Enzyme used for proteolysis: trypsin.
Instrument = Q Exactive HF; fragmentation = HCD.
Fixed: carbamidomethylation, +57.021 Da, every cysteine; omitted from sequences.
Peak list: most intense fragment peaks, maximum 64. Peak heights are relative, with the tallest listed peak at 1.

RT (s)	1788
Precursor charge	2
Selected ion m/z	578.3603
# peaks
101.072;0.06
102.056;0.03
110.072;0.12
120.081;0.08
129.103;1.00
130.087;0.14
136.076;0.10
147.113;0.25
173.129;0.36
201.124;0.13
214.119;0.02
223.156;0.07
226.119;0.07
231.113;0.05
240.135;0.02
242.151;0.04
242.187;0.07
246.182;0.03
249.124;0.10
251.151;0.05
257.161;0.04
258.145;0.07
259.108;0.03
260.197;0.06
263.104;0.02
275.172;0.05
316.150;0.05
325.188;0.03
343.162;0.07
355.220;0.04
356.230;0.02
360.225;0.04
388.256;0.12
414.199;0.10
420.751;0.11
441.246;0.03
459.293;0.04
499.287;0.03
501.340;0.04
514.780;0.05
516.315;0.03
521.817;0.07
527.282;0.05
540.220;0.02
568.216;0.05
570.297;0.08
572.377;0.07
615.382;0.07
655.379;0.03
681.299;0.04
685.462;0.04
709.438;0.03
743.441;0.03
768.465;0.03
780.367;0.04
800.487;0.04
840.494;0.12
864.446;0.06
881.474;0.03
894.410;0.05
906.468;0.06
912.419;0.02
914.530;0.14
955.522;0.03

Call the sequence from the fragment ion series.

The uncharged mass of the precursor at m/z 578.3603 (2+) is 1154.706 Da.

Starting from water plus a proton (19.018), the y series reads from the C-terminus:
y1 147.113: +128.095 = K
y2 275.172: +128.059 = Q
y3 388.256: +113.084 = L/I
y4 501.340: +113.084 = L/I
y5 572.377: +71.037 = A
y6 685.462: +113.085 = L/I
y7 800.487: +115.025 = D
y8 914.530: +114.043 = N
Beyond the last y ion, up to the whole peptide (MH+): 241.18 = maybe K + L/I; order not shown

b-ion ladder, read starting at the N-terminus, from a single proton (1.007):
b2 242.187: +241.180 = maybe K + L/I; order not shown
b3 356.230: +114.043 = N
b? 655.379: +299.149 = maybe L/I + W; order not shown
b? 768.465: +113.086 = L/I
What is left from the last b ion to MH+ less water: 369.24 = a gap that this step does not resolve

That gives [gap 241.180]NDLALLQK; these steps do not settle the rest. L stands for leucine or isoleucine, which have the same mass.

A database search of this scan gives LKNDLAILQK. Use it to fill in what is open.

The gap of 241.180 is LK, calculated 241.179.
The peptide's calculated mass is 1154.702 Da.

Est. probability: 99%
Fragment matches:
mz,ion
147.113,y1
275.172,y2
388.256,y3
501.340,y4
572.377,y5
685.462,y6
800.487,y7
914.530,y8
521.817,y9 2+
242.187,b2
356.230,b3
655.379,b6
768.465,b7
129.103,y1-H2O
130.087,y1-NH3
257.161,y2-H2O
258.145,y2-NH3
343.162,int. NDL
414.199,int. NDLA
101.072,imm. Q
Further peaks fit a co-eluting peptide: EFGDHLVNVK [z=2] - y2 246.182, y3 360.225, y4 459.293, y6 709.438, b8 912.419